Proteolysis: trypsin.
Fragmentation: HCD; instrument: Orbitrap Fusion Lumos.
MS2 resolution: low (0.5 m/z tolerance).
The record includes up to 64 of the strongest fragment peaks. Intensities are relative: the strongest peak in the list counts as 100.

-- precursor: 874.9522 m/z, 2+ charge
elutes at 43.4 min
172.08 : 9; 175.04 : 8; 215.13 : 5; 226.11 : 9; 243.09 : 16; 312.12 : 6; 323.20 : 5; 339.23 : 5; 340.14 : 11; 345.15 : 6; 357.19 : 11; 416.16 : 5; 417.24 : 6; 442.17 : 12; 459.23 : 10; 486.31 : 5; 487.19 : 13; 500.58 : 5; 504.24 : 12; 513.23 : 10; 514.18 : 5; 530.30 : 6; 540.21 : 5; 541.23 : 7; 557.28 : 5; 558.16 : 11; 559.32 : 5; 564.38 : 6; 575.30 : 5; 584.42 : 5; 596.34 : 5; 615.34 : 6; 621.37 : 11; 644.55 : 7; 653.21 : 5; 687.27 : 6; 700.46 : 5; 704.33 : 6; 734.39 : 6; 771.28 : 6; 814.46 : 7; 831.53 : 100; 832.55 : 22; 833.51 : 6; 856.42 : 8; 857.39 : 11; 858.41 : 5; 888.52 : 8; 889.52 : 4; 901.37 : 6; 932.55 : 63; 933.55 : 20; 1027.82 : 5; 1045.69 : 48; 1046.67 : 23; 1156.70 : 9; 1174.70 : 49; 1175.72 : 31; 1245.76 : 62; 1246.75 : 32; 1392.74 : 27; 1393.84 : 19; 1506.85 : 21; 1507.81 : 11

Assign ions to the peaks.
{"175.04": "y1 +R", "417.24": "y3 +LE", "564.38": "y4 +F", "621.37": "y5 +G", "734.39": "y6 +L", "831.53": "y7 +P", "932.55": "y8 +T", "1045.69": "y9 +L", "1174.70": "y10 +E", "1245.76": "y11 +A", "1392.74": "y12 +F", "1506.85": "y13 +N", "172.08": "b2 +NG", "243.09": "b3 +A", "357.19": "b4 +N", "504.24": "b5 +F", "575.30": "b6 +A", "704.33": "b7 +E", "814.46": "y7-NH3", "1156.70": "y10-H2O", "226.11": "b3-NH3", "339.23": "b4-H2O", "340.14": "b4-NH3", "486.31": "b5-H2O", "487.19": "b5-NH3", "557.28": "b6-H2O", "558.16": "b6-NH3", "687.27": "b7-NH3", "901.37": "b9-NH3", "215.13": "a3", "559.32": "b6-NH3 13C", "832.55": "y7 13C", "933.55": "y8 13C", "1046.67": "y9 13C", "1175.72": "y10 13C", "1246.75": "y11 13C", "1393.84": "y12 13C", "1507.81": "y13 13C"}

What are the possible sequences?
NGANFAELTPLGFLER (prob. 99%)

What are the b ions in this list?
b2, b3, b4, b5, b6 and b7.

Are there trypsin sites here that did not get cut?
There are none.

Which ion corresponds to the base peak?
Peak m/z 831.53 -> y7: the last 7 residues (PLGFLER), charge 1+.